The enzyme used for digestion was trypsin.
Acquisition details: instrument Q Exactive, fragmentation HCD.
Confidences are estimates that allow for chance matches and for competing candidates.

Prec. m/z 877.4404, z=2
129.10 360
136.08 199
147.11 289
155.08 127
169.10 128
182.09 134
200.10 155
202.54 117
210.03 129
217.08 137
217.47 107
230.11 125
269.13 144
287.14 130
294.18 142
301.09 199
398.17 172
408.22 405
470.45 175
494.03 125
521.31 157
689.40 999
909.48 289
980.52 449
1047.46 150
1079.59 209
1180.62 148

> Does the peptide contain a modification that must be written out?
No.

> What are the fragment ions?
* 129.10 = y1-H2O
* 136.08 = imm. Y
* 147.11 = y1
* 169.10 = int(PA)
* 182.09 = b2-H2O
* 200.10 = b2
* 217.08 = int(SE)
* 269.13 = b3-H2O
* 287.14 = b3
* 294.18 = y2
* 398.17 = b4-H2O
* 408.22 = y3
* 521.31 = y4
* 689.40 = y6
* 909.48 = y8
* 980.52 = y9
* 1079.59 = y10

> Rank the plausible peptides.
- QASETGTVAGYPAINFK, probability 99%

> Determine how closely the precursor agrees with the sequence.
Error -1.1 ppm vs. calculated m/z 877.4414.

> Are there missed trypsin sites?
Zero.

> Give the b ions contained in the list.
b2 and b3.